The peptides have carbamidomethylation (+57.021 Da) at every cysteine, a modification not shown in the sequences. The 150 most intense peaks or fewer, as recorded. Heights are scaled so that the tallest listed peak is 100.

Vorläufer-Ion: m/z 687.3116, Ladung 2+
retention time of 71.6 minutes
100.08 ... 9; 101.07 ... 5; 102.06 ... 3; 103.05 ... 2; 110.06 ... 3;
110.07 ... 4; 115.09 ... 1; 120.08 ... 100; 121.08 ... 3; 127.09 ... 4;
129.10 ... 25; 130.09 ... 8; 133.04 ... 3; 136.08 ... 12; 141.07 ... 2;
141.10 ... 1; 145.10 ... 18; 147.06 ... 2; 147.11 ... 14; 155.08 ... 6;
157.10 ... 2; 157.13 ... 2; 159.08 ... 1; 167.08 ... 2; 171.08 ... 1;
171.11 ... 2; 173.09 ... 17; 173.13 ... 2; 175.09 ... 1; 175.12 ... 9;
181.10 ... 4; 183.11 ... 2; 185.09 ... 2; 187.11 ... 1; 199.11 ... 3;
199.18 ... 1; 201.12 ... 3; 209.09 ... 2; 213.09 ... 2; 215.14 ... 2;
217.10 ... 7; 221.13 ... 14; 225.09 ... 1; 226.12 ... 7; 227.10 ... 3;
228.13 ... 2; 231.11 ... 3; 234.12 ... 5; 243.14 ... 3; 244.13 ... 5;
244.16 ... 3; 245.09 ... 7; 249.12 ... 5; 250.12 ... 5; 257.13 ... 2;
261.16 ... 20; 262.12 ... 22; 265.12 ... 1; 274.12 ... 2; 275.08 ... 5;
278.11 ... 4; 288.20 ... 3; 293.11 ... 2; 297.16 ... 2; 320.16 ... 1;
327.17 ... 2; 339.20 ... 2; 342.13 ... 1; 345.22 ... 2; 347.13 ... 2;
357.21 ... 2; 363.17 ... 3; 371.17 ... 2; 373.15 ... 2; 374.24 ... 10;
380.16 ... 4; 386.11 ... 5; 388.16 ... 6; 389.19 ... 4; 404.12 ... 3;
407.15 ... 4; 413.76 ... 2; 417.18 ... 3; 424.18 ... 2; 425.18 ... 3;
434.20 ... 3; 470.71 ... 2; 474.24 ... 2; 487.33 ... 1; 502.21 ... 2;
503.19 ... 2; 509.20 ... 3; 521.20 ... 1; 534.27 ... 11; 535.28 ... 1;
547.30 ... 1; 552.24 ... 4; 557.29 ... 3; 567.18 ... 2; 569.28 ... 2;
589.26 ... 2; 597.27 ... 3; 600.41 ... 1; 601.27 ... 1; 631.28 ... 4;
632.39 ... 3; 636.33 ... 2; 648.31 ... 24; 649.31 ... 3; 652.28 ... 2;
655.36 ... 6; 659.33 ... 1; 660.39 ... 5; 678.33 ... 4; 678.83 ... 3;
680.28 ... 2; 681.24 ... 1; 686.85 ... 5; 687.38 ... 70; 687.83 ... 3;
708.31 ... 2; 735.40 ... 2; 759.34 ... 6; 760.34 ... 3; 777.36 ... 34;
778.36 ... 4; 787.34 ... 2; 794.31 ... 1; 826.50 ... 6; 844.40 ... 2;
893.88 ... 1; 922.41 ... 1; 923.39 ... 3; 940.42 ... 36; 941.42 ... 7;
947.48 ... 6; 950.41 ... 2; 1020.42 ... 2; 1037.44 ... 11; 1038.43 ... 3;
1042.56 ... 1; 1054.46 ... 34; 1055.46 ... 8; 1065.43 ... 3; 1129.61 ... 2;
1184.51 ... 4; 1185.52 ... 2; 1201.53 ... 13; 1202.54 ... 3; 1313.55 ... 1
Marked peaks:
102.06	E immonium
120.08	F immonium
121.08	F immonium M+1
129.10	y1-H2O
130.09	y1-NH3
133.04	C(cam) immonium
136.08	Y immonium
145.10	a2
147.11	y1
155.08	b2-H2O
173.09	b2
221.13	int. TF-CO
228.13	int. LN
231.11	int. TF-H2O
234.12	int. FN-CO
244.13	y2-NH3
249.12	int. TF
250.12	int. NY-CO
261.16	y2
262.12	int. FN
265.12	int. YE-CO
274.12	int. CL
275.08	int. NC
278.11	int. NY
293.11	int. YE
320.16	b3
357.21	y3-NH3
363.17	int. TFN
374.24	y3
386.11	int. ENC-H2O
388.16	int. NCL
404.12	int. ENC
407.15	int. NYE
417.18	b4-NH3
425.18	int. FNY
434.20	b4
470.71	y7++
502.21	int. NCLN
521.20	int. NYEN
534.27	y4
535.28	y4 M+1
567.18	int. YENC
569.28	a5
597.27	b5
601.27	y9++
631.28	y5-NH3
648.31	y5
649.31	y5 M+1
708.31	b6-H2O
759.34	y6-H2O
760.34	y6-NH3
777.36	y6
778.36	y6 M+1
922.41	y7-H2O
923.39	y7-NH3
940.42	y7
941.42	y7 M+1
1037.44	y8-NH3
1054.46	y8
1055.46	y8 M+1
1184.51	y9-NH3
1201.53	y9
1202.54	y9 M+1
First choice: ATFNYENCLNK
Confidence: 0.99
Chemical formula: C59H88N16O20S; Theoretical neutral mass: 1372.6082 Da; Error: +0.4 ppm; Backbone bonds with an ion: 9 of 10; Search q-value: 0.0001; Neutral mass: 1372.609 Da; Order not shown by the fragments: A1-T2

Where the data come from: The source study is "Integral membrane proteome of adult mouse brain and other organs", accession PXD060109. The sample under study is from Mus musculus. Conditions of this sample: genotype: wild type; material: intestine; extract: integral membrane fraction (carbonate-extracted); time: adult. Cleaved with trypsin.